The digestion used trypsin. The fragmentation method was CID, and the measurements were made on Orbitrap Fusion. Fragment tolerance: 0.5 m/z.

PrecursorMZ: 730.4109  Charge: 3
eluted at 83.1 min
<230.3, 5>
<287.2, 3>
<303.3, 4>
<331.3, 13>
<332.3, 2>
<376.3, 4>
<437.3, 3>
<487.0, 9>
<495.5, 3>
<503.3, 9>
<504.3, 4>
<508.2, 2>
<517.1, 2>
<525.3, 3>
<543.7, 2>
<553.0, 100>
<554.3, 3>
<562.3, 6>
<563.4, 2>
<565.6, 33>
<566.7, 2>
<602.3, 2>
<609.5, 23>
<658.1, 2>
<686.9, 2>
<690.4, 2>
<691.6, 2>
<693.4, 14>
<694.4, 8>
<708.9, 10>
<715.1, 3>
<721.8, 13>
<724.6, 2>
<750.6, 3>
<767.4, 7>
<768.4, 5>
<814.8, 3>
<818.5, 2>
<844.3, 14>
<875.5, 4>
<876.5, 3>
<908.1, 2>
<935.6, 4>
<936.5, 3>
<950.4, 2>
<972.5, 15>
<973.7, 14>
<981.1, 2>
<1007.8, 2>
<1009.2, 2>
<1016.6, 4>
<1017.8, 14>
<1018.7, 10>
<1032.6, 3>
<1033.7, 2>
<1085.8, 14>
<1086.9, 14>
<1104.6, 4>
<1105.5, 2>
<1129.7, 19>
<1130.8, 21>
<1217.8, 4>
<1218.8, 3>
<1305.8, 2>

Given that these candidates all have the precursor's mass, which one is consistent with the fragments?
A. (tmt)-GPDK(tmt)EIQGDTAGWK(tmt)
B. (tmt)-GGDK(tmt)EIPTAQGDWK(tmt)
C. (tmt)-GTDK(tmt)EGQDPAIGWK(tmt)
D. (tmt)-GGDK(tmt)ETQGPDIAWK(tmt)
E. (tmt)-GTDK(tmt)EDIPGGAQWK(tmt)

Option E. Matched b and y ions: 7 for A, 6 for B, 8 for C, 6 for D and 21 for E.

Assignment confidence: very strong
Explained peaks:
- 376.3: y1
- 562.3: y2
- 690.4: y3
- 818.5: y5
- 875.5: y6
- 972.5: y7
- 487.0: y7 2+
- 1085.8: y8
- 844.3: y11 2+
- 287.2: b1
- 503.3: b3
- 495.5: b5 2+
- 1104.6: b6
- 553.0: b6 2+
- 1217.8: b7
- 609.5: b7 2+
- 658.1: b8 2+
- 715.1: b10 2+
- 750.6: b11 2+
- 504.3: b3 13C
- 563.4: y2 13C
- 876.5: y6 13C
- 1105.5: b6 13C
- 1218.8: b7 13C